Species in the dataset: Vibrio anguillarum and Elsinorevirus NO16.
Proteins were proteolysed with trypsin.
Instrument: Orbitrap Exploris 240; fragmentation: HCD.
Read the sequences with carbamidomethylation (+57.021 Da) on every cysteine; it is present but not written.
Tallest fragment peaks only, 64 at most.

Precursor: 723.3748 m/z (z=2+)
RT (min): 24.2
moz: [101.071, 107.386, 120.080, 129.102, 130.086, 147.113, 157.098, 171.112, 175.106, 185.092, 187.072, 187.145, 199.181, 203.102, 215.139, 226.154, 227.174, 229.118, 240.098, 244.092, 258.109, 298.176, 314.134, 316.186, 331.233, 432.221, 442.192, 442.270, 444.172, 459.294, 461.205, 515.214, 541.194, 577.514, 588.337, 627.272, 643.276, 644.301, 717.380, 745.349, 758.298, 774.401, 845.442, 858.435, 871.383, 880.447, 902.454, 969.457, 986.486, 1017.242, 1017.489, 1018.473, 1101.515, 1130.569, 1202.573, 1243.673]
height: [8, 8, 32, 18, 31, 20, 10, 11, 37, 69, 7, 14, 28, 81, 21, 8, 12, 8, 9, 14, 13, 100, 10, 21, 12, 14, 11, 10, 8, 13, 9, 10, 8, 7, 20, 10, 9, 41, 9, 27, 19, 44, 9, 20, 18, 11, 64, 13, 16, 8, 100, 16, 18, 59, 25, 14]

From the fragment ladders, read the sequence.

For precursor m/z 723.3748 and charge 2+: neutral mass 1444.735 Da.

y-ion series, C-terminus onward, starting at 19.018 (water plus a proton):
y1 147.113: +128.095 = K
y3 331.233: +184.120 = a gap consistent with A + L/I
y4 459.294: +128.061 = Q
y5 588.337: +129.043 = E
y6 717.380: +129.043 = E
y7 774.401: +57.021 = G
y8 845.442: +71.041 = A
y9 902.454: +57.012 = G
y10 1017.489: +115.035 = D
y11 1130.569: +113.080 = L/I
y12 1243.673: +113.104 = L/I
Interval from the last y ion to the full peptide (MH+): 202.07 = a gap consistent with A + M, or D + S

Starting from a proton (1.007), the b series reads from the N-terminus:
b2 203.102: +202.095 = a gap consistent with A + M, or T + T
b3 316.186: +113.084 = L/I
b? 858.435: +542.249 = a gap of unknown composition

Result: (202.095 Da)LLDGAGEEQ(184.120 Da)K, incomplete where a mass is shown. L = Leu or Ile.

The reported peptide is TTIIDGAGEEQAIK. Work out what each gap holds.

202.095: TT, 202.095 by calculation
184.120: AI, 184.121 by calculation
Calculated mass 1444.741 Da; observed 1444.735 Da.

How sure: 99%
Identified fragments:
y(10) 1017.489
b(3)-H2O 298.176
b(2) 203.102
b(2)-H2O 185.092
y(9) 902.454
y(11) 1130.569
y(7) 774.401
a(2) 175.106
y(1)-NH3 130.086
II-CO internal 199.181
TI internal 215.139
b(3) 316.186
b(9) 858.435
y(5) 588.337
y(1) 147.113
y(1)-H2O 129.102
TI-CO internal 187.145
y(12) 1243.673
DGA internal 244.092
b(10)-H2O 969.457
y(4) 459.294
EQ internal 258.109
y(3) 331.233
II internal 227.174
y(4)-NH3 442.270
y(8) 845.442
EQ-H2O internal 240.098
y(6) 717.380
ID internal 229.118
GEEQ internal 444.172
Imm-Q 101.071
GE internal 187.072